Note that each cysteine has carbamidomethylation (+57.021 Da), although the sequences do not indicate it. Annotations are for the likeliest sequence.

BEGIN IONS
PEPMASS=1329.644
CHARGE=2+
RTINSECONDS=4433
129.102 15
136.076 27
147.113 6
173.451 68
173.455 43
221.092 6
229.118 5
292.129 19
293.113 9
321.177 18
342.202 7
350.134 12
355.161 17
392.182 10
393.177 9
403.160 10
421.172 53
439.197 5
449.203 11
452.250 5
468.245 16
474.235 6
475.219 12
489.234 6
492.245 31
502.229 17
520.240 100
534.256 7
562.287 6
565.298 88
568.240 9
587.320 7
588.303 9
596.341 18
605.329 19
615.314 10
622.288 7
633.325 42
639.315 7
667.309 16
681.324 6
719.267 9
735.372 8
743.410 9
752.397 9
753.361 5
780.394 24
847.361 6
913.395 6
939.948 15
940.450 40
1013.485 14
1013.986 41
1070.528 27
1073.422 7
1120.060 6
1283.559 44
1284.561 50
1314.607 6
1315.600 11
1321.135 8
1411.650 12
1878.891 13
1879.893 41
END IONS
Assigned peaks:
* 147.11 = y1 +K
* 321.18 = y3 +SS
* 468.25 = y4 +F
* 565.30 = y5 +P
* 753.36 = y7 +GM
* 913.40 = y8 +C
* 1073.42 = y9 +C
* 1283.56 = y11 +PL
* 1411.65 = y12 +K
* 1878.89 = y16
* 939.95 = y16^2
* 1013.49 = y17^2 +F
* 292.13 = b3 +AGY
* 421.17 = b4 +E
* 520.24 = b5 +V
* 633.33 = b6 +I
* 780.39 = b7 +F
* 129.10 = y1-H2O
* 403.16 = b4-H2O
* 502.23 = b5-H2O
* 615.31 = b6-H2O
* 393.18 = a4
* 492.25 = a5
* 605.33 = a6
* 752.40 = a7
* 1321.14 = precursor-NH3^2
* 221.09 = int. GY
* 229.12 = int. EV
* 293.11 = int. YE
* 342.20 = int. EVI
* 350.13 = int. GYE
* 355.16 = int. PEQ
* 392.18 = int. YEV
* 449.20 = int. GYEV
* 596.34 = int. PEQLK
* 719.27 = int. PLCCGM
* 136.08 = Y immonium
* 1284.56 = y11 13C
Candidate peptides:
1) AGYEVIFPEQLKPLCCGMPFSSK: 99%
Modified residues: only the fixed ones; Molecular formula: C120H184N28O34S3; Calculated monoisotopic mass: 2657.2692 Da; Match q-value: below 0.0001; Observed mass: 2657.273 Da; Order taken from the database: A1-Y3, P8-L11, P13-L14, G17-M18

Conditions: Species in the dataset: Sulfurospirillum multivorans and Sulfurospirillum cavolei NBRC 109482. Sample details: material: cells; extract: crude extract, short SDS gel cleanup. Proteolysis: trypsin. Which instrument and fragmentation? Orbitrap Fusion and HCD.